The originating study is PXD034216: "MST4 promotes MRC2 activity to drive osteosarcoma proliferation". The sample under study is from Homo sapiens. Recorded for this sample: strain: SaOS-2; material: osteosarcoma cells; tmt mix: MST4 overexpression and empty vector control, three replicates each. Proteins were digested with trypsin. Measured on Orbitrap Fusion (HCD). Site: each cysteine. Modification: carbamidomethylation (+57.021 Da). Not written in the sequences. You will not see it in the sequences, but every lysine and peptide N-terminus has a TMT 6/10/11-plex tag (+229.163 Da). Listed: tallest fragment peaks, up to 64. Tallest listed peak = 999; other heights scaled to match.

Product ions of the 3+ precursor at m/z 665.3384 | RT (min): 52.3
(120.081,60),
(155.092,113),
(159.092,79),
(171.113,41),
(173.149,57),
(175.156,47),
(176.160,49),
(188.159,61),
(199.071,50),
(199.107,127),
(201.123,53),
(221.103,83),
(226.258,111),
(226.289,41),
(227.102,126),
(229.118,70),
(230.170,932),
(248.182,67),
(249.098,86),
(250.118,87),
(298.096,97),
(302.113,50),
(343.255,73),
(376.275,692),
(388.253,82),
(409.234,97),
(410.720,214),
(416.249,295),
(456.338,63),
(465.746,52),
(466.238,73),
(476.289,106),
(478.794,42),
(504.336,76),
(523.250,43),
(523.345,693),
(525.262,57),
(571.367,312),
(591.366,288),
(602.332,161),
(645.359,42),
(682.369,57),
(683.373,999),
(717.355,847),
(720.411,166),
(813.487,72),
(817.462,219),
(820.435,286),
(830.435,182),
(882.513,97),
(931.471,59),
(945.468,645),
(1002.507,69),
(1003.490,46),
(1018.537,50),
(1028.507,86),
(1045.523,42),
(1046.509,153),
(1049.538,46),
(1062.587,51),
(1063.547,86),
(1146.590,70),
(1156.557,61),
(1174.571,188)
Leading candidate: WWDLDTQHCFK
ID confidence: secure, 99%
Competing matches: -
Molecular formula: C87[13C]8H134N20[15N]2O23S; Precursor mass error: +0.6 ppm; Backbone bonds with an ion: 10 of 10; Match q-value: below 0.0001; Protein's organism: Homo sapiens; Measured neutral mass: 1992.993 Da; Order not shown by the fragments: none
Peak labels: 120.08 = imm. F; 159.09 = imm. W; 201.12 = internal-DL-CO; 229.12 = internal-DL; 230.17 = intact tag; 298.10 = internal-HC; 302.11 = internal-WD; 376.28 = y1; 388.25 = a1; 410.72 = y4++; 416.25 = b1; 466.24 = y5-NH3++; 523.35 = y2; 602.33 = b2; 683.37 = y3; 717.36 = b3; 820.44 = y4; 830.44 = b4; 931.47 = y5-NH3; 945.47 = b5; 1028.51 = b6-H2O; 1046.51 = b6; 1049.54 = y6; 1156.56 = b7-H2O; 1174.57 = b7